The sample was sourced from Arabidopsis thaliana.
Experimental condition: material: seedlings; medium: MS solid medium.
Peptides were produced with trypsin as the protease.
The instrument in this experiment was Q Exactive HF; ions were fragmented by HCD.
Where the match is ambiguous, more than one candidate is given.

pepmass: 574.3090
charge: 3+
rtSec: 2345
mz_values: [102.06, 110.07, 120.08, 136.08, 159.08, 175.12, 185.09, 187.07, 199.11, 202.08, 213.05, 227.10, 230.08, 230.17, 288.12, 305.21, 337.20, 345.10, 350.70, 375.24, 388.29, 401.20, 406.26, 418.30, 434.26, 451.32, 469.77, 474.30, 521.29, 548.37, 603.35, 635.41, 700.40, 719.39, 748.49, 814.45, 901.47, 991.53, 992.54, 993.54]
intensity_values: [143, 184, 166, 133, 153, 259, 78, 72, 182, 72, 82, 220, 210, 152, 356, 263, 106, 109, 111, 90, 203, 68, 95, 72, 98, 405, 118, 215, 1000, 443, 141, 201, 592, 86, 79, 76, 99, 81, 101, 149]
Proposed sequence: (tmtpro)-TN(deam)PTTSNPEVSIR [confident]
Monoisotopic mass: 1719.8964 Da
Cleavages seen: 9 of 12
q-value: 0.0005
Protein: ATP synthase subunit beta, chloroplastic (atpB, P19366)
Observed mass: 1719.905 Da
What each peak is:
- E immonium, 102.06
- y1, 175.12
- tag ion, 305.21
- y6^2+, 350.70
- y3, 375.24
- b1, 406.26
- y4, 474.30
- b2, 521.29
- y5, 603.35
- y6, 700.40
- b4, 719.39
- y8, 901.47